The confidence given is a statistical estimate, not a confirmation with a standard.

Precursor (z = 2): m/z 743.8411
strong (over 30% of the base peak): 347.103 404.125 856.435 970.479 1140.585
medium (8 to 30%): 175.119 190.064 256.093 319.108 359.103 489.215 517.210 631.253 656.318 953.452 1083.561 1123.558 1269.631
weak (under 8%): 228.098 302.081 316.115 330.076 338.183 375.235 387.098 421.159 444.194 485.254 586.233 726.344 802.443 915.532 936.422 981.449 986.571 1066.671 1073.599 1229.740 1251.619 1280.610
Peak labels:
* 175.12 = y1 +R
* 338.18 = y2 +Y
* 485.25 = y3 +F
* 656.32 = y5 +GN
* 856.44 = y7 +IS
* 970.48 = y8 +N
* 1083.56 = y9 +I
* 1140.59 = y10 +G
* 1269.63 = y11 +E
* 347.10 = b2 +[Carbamidomethyl]-C[Carbamidomethyl]E
* 404.13 = b3 +G
* 517.21 = b4 +I
* 631.25 = b5 +N
* 953.45 = y8-NH3
* 1123.56 = y10-NH3
* 1251.62 = y11-H2O
* 190.06 = a1
* 319.11 = a2
* 489.22 = a4
Peptide call: [Carbamidomethyl]-C[Carbamidomethyl]EGINISGNFYR
Est. probability: 0.90
Monoisotopic mass: 1485.6671 Da; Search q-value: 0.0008; Neutral mass: 1485.668 Da; Residues the ladder does not order: I6-S7, G8-N9

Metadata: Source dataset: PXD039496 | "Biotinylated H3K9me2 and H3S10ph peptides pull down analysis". Sample organism: Mus musculus. Proteins were subjected to digestion with trypsin. The spectra were recorded on Orbitrap Fusion Lumos. Processing: isotope clusters collapsed and converted to charge 1; other peaks left as measured.